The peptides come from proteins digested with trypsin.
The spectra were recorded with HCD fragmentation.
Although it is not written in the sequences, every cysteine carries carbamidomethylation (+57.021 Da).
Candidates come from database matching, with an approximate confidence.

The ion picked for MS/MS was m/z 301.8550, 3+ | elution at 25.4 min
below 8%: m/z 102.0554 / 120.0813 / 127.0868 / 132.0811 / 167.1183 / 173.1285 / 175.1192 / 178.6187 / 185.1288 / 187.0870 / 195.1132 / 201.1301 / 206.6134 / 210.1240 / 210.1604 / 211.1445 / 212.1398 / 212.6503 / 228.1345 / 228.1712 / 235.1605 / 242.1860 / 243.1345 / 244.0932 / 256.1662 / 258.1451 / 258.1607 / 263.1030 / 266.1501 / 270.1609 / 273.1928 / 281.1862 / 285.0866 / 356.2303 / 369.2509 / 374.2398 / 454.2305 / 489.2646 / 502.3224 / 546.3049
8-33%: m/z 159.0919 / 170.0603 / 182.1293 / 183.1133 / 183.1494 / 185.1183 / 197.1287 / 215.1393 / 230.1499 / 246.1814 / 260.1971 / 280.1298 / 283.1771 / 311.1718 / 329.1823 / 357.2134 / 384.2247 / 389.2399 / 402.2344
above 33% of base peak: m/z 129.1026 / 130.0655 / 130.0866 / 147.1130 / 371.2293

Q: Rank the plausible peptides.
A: TKATIELK
Estimated confidence: secure, 98%

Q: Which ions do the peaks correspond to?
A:
| m/z | ion |
|---|---|
| 102.0554 | Imm-E |
| 129.1026 | y1-H2O+ |
| 130.0866 | y1-NH3+ |
| 147.1130 | y1+ |
| 212.1398 | b2-H2O+ |
| 230.1499 | b2+ |
| 242.1860 | y2-H2O+ |
| 258.1607 | b5++ |
| 260.1971 | y2+ |
| 273.1928 | a3+ |
| 283.1771 | b3-H2O+ |
| 371.2293 | y3-H2O+ |
| 374.2398 | a4+ |
| 384.2247 | b4-H2O+ |
| 389.2399 | y3+ |
| 402.2344 | b4+ |
| 502.3224 | y4+ |

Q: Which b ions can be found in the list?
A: b2, b4 and b5.

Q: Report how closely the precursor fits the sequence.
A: The deviation from the calculated m/z of 301.8552 is -0.6 ppm.